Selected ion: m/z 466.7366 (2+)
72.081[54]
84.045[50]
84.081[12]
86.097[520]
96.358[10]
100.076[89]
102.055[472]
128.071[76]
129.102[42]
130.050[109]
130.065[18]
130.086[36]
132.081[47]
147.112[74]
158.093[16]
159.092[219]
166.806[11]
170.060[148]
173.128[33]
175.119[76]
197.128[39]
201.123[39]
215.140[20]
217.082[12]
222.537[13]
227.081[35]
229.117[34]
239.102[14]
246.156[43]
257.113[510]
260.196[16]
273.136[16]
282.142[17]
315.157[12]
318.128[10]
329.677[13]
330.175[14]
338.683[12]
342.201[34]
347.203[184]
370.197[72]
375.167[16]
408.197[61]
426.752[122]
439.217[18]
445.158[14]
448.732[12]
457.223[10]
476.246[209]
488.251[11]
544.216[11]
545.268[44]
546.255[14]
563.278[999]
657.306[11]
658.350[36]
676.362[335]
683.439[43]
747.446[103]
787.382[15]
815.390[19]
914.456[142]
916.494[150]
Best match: [+27.9949]-VELSETAR
Confidence: leaning, 80%
Runners-up: -
Annotation:
- 72.081: V immonium
- 84.045: E-18 immonium
- 86.097: L/I immonium
- 100.076: a1
- 102.055: E immonium
- 128.071: b1
- 158.093: y1-17
- 173.128: int LS-28
- 175.119: y1
- 201.123: int LS
- 217.082: int SE
- 229.117: a2
- 239.102: b2-18
- 246.156: y2
- 257.113: b2
- 273.136: y5-18^2
- 282.142: y5^2
- 318.128: int SET
- 329.677: y6-18^2
- 330.175: y3-17
- 338.683: y6^2
- 342.201: a3
- 347.203: y3
- 370.197: b3
- 439.217: b4-18
- 476.246: y4
- 545.268: y5-18
- 546.255: y5-17
- 563.278: y5
- 658.350: y6-18
- 676.362: y6

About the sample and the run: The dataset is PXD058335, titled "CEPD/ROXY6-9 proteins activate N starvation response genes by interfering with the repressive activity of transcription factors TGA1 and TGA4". The sample was taken from Arabidopsis thaliana. Conditions of this sample: strain: Col-0; material: root; treatment: biotin 150 µM, 1 h; extract: streptavidin pull-down of biotinylated proteins. The proteins underwent trypsin digestion. Measured on Q Exactive HF. Fragments with a clear isotope pattern were recalculated as singly charged ions.